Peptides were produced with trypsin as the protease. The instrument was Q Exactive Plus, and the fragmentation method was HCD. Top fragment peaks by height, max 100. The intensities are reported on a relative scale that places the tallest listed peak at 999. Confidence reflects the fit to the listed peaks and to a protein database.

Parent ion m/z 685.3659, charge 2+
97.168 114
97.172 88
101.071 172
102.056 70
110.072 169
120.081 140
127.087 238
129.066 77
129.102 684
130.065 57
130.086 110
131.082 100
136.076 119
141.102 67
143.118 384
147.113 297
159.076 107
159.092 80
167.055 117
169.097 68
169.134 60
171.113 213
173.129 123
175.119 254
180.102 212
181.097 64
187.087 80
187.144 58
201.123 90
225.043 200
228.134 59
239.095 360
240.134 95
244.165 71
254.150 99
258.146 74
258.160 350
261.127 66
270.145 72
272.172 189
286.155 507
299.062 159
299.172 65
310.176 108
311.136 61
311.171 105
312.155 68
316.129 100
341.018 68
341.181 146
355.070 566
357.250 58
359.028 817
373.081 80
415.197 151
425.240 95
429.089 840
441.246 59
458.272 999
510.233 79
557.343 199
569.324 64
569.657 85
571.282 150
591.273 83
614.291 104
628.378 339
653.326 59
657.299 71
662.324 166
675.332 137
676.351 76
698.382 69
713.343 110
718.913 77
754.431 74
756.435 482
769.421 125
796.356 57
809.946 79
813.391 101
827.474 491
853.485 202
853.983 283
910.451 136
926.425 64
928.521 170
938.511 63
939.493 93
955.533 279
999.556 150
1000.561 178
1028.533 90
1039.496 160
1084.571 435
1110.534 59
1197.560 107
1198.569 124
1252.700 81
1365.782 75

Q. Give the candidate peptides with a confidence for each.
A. VWEQAQAVPVSR [99%]

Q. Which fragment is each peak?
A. 101.071 imm Q, 102.056 imm E, 159.092 imm W, 175.119 y1, 258.160 a2, 286.155 b2, 299.172 int. QAV, 415.197 b3, 441.246 y4-NH3, 458.272 y4, 557.343 y5, 614.291 b5, 628.378 y6, 756.435 y7, 796.356 b7-NH3, 813.391 b7, 827.474 y8, 938.511 y9-NH3, 955.533 y9, 1084.571 y10